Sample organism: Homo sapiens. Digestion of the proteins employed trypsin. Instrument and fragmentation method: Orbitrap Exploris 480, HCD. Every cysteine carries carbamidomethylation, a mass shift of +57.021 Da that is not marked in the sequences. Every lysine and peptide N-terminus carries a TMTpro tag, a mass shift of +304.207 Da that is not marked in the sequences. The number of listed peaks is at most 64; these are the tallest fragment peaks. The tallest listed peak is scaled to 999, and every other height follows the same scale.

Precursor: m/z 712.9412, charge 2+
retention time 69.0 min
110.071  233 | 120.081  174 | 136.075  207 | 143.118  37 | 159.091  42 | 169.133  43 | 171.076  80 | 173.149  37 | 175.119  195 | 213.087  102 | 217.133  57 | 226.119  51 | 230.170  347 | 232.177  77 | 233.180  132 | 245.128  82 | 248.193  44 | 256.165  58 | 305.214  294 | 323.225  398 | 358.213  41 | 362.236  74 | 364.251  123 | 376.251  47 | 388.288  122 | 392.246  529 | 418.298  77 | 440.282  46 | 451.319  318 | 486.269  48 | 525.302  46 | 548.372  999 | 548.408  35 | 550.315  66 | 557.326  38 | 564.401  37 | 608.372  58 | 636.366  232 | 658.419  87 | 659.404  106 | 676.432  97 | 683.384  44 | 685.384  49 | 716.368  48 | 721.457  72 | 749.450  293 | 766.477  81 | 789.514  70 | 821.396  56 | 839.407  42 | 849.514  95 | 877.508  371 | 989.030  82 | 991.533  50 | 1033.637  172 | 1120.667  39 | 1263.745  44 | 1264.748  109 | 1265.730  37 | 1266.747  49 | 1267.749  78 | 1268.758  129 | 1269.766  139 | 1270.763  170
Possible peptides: {"SPFLQPK": "95%"}
Formula: C55[13C]14H111N11[15N]4O16
Calculated mass: 1423.8684 Da
Error: -0.4 ppm
Matched intensity: 53%
Cleavages seen: 5 of 6
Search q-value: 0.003
Protein: FYVE and coiled-coil domain-containing protein 1 (FYCO1, Q9BQS8)
Stretches of unproven order: P2-F3
Explained peaks: 451.319 [y1], 548.372 [y2], 676.432 [y3], 789.514 [y4], 1033.637 [y6], 392.246 [b1], 636.366 [b3], 749.450 [b4], 877.508 [b5], 658.419 [y3-H2O], 659.404 [y3-NH3], 364.251 [a1], 608.372 [a3], 721.457 [a4], 849.514 [a5], 217.133 [internal PF-CO], 226.119 [internal QP], 245.128 [internal PF], 358.213 [internal PFL], 486.269 [internal PFLQ], 120.081 [Imm-F], 305.214 [cleaved tag]